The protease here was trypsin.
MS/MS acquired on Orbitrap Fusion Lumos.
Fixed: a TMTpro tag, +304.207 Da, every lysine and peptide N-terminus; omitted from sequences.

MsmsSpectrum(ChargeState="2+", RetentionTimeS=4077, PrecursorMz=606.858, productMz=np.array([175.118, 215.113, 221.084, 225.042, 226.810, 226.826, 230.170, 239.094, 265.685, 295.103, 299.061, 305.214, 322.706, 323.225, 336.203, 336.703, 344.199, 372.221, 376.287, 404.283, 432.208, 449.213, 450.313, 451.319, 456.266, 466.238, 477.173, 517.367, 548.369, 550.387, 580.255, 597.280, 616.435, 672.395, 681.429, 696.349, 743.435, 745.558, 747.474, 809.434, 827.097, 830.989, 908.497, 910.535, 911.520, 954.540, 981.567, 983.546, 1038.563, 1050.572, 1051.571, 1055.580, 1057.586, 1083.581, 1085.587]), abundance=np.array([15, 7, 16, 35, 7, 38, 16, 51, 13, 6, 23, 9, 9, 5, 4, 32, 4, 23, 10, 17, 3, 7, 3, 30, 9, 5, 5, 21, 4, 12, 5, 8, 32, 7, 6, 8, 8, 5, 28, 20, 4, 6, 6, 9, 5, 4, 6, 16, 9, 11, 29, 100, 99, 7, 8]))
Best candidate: VLVMYAGR - confident
PTMs: only the fixed ones | Calculated monoisotopic mass: 1211.7021 Da | Bonds covered: 7 of 7 | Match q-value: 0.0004 | Measured neutral mass: 1211.701 Da | Residues whose order the peaks leave open: none
Ion assignments: 616.435 -> b3; 747.474 -> b4; 517.367 -> b2; 809.434 -> y7; 404.283 -> b1; 175.118 -> y1; 376.287 -> a1; 910.535 -> b5; 305.214 -> intact tag; 696.349 -> y6; 597.280 -> y5; 449.213 -> y4-NH3; 215.113 -> y2-NH3; 981.567 -> b6; 466.238 -> y4; 580.255 -> y5-NH3; 344.199 -> int(LVM)